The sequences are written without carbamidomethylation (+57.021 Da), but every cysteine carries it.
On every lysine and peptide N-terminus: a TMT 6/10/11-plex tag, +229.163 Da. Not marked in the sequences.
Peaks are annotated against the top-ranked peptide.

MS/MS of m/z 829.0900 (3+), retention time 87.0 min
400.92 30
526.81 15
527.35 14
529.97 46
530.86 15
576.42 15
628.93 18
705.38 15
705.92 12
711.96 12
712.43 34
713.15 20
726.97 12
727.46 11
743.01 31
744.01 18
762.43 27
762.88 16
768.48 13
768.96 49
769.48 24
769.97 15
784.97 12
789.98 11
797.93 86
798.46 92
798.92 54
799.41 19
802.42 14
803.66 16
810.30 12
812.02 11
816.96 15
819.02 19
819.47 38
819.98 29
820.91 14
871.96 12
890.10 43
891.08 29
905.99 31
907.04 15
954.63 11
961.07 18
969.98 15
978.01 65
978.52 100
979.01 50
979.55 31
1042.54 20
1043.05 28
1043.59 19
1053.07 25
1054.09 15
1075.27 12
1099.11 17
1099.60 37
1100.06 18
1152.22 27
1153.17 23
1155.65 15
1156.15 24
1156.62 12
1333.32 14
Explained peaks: b15(2+) (978.52); b12(2+) (798.46); y4 (529.97); y7 or y15(2+) (890.10); b17(2+) (1099.60); y6 (743.01); b6 (905.99); y3 (400.92); b8 (1152.22); b11(2+) (762.43); b7 (1053.07); b8 isotope (1153.17); b16(2+) (1042.54); y6 isotope (744.01); y8 (961.07); y5 (628.93); b18(2+) (1155.65); b7 isotope (1054.09); y4 isotope (530.86); b10(2+) (705.38); b6 isotope (907.04); y11 (1333.32); b4 (705.92); y9 (1075.27); y13(2+) (789.98)
Match: QNAYEAFVEENAFNVEILR
Posterior probability: 0.99
Mods: only the fixed ones
Molecular formula: C109[13C]4H170N27[15N]O35
Monoisotopic mass: 2484.2488 Da
Protein: Desmocollin-3 (DSC3, Q14574)
Residues the ladder does not order: Q1-Y4, E5-A6

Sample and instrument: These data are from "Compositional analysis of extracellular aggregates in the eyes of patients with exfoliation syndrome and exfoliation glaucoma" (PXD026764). Species of origin: Homo sapiens. Experimental condition: material: lens capsule; fraction: 23% acetonitrile elution step. The peptides result from digestion with trypsin. Acquired on Orbitrap Fusion with CID. Fragment masses are of low resolution, good to about 0.5 m/z.